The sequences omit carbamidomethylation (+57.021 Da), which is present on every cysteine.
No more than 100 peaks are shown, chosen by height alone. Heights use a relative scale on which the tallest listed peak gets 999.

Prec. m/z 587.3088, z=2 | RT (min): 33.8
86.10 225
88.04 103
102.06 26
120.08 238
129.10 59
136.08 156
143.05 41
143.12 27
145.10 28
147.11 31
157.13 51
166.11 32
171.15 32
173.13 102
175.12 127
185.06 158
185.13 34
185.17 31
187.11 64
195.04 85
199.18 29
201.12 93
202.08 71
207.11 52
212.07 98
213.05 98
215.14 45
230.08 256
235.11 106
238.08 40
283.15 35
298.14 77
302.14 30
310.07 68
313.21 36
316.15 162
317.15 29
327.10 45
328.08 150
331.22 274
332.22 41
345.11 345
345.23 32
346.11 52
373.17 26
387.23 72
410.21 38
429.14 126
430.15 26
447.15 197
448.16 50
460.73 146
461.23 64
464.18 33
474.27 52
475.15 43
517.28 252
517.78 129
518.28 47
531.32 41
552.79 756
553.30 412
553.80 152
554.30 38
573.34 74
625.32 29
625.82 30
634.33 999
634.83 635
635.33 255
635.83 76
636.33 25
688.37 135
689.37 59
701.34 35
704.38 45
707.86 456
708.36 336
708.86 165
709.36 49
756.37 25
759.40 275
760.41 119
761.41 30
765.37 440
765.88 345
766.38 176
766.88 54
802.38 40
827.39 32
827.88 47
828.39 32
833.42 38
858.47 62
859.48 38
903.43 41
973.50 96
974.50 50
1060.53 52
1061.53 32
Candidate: LSDVADVELGR 0.99
PTMs: none | Share of listed intensity explained: 17% | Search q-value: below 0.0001 | Precursor neutral mass: 1172.603 Da
Interpreted peaks:
175.12: y1
345.23: y3
474.27: y4
573.34: y5
688.37: y6
759.40: y7
858.47: y8
973.50: y9
1060.53: y10
201.12: b2
316.15: b3
298.14: b3-H2O
173.13: a2
86.10: L/I immonium
88.04: D immonium
102.06: E immonium
317.15: b3 isotope
689.37: y6 isotope
760.41: y7 isotope
761.41: y7 2nd isotope
859.48: y8 isotope
974.50: y9 isotope
1061.53: y10 isotope

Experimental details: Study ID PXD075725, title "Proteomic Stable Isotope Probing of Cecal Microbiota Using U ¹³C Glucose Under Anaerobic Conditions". Proteins were subjected to digestion with trypsin. Fragment spectra were generated by HCD and measured on Orbitrap Fusion Lumos.